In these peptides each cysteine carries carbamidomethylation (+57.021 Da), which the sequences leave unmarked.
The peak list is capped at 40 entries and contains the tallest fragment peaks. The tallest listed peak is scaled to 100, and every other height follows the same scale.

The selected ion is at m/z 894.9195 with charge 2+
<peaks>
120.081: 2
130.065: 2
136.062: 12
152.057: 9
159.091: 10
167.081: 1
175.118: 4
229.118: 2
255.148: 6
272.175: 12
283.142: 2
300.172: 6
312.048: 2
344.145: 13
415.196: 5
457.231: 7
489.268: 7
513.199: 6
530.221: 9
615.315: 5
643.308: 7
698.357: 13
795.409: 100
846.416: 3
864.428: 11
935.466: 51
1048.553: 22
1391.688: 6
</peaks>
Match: WLDDLLAS[Phospho]PPPSGGGAR
How sure: high
Other contenders: none close
Molecular formula: C76H118N21O27P
Calculated mass: 1787.8244 Da
Precursor error: +0.0 ppm
Explained intensity: 85%
Backbone bonds with an ion: 7 of 16
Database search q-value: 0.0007
Organism: Homo sapiens
Fragment ions:
159.091 → W immonium
175.118 → y1
229.118 → int(LD)
272.175 → a2
300.172 → b2
344.145 → int(LDD)
415.196 → b3
457.231 → int(LDDL)
530.221 → b4
615.315 → a5
643.308 → b5
698.357 → y8
795.409 → y9
864.428 → y10-H3PO4
935.466 → y11-H3PO4
1048.553 → y12-H3PO4
1391.688 → y15-H3PO4

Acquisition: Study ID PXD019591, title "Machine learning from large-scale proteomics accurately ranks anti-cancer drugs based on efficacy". Sample origin: Homo sapiens. Sample conditions: material: cancer cell line. The peptides result from digestion with trypsin. Measurements were performed with Q Exactive Plus as the instrument.